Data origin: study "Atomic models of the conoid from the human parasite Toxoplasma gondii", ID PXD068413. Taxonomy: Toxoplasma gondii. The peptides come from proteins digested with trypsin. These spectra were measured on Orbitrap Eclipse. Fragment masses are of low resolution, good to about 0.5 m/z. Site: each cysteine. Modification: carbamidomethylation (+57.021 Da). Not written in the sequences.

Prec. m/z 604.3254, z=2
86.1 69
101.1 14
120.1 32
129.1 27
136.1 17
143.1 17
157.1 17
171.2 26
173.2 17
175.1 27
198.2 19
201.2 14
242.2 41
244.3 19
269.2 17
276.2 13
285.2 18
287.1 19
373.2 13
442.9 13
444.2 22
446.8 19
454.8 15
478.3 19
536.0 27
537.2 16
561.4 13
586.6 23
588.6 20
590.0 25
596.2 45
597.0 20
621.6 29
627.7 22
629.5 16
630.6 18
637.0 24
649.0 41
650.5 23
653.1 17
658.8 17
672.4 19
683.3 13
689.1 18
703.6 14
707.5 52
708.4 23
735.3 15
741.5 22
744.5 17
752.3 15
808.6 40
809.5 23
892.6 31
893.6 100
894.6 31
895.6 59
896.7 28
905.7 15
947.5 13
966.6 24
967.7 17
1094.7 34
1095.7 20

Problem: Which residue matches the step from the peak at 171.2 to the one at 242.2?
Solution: Peak-to-peak difference 71.0; matches alanine (A), residue mass 71.0.

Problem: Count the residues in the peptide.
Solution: Length: 12 residues.

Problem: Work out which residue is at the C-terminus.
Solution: Arginine (R)

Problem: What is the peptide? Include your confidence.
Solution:
#1 IGAASTGLFNTR [99%]

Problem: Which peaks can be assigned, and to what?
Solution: 120.1 is imm(F), 171.2 is b2, 175.1 is y1, 242.2 is b3, 276.2 is y2, 285.2 is a4, 373.2 is y3-17, 650.5 is y5, 707.5 is y6, 708.4 is y6 isotope, 808.6 is y7, 809.5 is y7 isotope, 895.6 is y8, 896.7 is y8 isotope, 966.6 is y9, 967.7 is y9 isotope, 1094.7 is y11, 1095.7 is y11 isotope

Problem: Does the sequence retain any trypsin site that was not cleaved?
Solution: Count: 0.

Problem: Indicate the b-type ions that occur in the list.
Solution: b2 and b3.